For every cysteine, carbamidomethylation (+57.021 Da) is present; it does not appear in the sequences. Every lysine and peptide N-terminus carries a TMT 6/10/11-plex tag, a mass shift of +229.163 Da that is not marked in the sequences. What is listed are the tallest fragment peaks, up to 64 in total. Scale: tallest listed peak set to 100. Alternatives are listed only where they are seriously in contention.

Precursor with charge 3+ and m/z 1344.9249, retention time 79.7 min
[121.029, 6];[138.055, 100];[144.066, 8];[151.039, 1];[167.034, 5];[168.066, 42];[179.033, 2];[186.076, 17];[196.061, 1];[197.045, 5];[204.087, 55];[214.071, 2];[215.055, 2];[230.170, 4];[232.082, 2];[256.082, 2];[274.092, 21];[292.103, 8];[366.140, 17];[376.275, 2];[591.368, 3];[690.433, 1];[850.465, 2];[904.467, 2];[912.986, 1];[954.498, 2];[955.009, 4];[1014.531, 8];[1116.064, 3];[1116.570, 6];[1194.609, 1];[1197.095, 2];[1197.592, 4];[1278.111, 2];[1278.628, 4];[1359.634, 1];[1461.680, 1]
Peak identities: 376.275 -> y1 +K, 591.368 -> y4 +GSA, 690.433 -> y5 +V, 850.465 -> y6 +C, 1194.609 -> y9 +CAL, 138.055 -> oxonium HexNAc fragment, 144.066 -> oxonium HexNAc fragment, 168.066 -> oxonium HexNAc-2H2O, 186.076 -> oxonium HexNAc-H2O, 204.087 -> oxonium HexNAc, 274.092 -> oxonium NeuAc-H2O, 292.103 -> oxonium NeuAc, 366.140 -> oxonium HexHexNAc, 912.986 -> Y0 2+, 1014.531 -> Y1 2+, 1116.064 -> Y2 2+, 1197.095 -> Y3 2+, 1278.111 -> Y4 2+, 230.170 -> intact tag, 1116.570 -> Y2 2+ isotope, 1197.592 -> Y3 2+ isotope
Candidate sequences:
1. NSSLCALCVGSAK, glycosylated (about 2206 Da of glycan, composition uncertain), taking the precursor as the M+2 isotope peak (very likely, 90%)
Measured neutral mass: 4031.753 Da

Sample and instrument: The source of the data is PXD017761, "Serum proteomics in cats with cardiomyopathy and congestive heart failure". The sample originates from Felis catus. Experimental condition: material: serum. Digestion was done with trypsin. Acquisition was done on Q Exactive.